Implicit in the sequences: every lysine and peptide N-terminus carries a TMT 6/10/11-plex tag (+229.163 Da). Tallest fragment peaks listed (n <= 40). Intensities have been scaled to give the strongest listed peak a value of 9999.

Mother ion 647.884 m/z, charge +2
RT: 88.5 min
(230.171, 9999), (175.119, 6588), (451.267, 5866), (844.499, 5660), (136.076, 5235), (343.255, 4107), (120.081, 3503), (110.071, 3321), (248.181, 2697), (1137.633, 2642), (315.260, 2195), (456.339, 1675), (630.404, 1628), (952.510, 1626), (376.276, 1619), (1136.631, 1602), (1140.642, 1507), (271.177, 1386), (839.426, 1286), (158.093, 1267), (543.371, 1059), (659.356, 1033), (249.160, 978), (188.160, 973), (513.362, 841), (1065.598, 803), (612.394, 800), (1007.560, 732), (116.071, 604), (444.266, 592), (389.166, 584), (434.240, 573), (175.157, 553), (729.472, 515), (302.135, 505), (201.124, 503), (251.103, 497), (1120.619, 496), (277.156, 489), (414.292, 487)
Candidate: LISSVDYLR [very strong, 99%]
Modifications: only the fixed ones; Monoisotopic mass: 1293.7495 Da; Explained intensity: 70%; Cleavages seen: 8 of 8; From protein: Dual serine/threonine and tyrosine protein kinase (DSTYK, Q6XUX3); Location: 480-488; Protein's organism: Homo sapiens; Residues the ladder does not order: none
Fragment ions: 175.12: y1, 451.27: y3, 839.43: y7, 952.51: y8, 343.26: b1, 456.34: b2, 543.37: b3, 630.40: b4, 729.47: b5, 844.50: b6, 1007.56: b7, 158.09: y1-NH3, 271.18: y2-NH3, 434.24: y3-NH3, 612.39: b4-H2O, 315.26: a1, 201.12: internal IS, 249.16: internal YL-CO, 277.16: internal YL, 302.14: internal SVD, 389.17: internal SSVD, 136.08: imm Y, 230.17: tag ion

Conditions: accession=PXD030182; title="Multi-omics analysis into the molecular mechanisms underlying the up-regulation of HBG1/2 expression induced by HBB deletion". The specimen is from Homo sapiens. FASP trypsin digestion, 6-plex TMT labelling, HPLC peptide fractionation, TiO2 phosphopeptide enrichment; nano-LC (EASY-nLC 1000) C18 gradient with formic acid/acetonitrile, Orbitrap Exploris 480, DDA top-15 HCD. Conditions of this sample: strain: HUDEP2; material: cells; mixed conditions: wild type and HBB knockout. Proteolysis was carried out with trypsin. MS2 fragmentation method: HCD.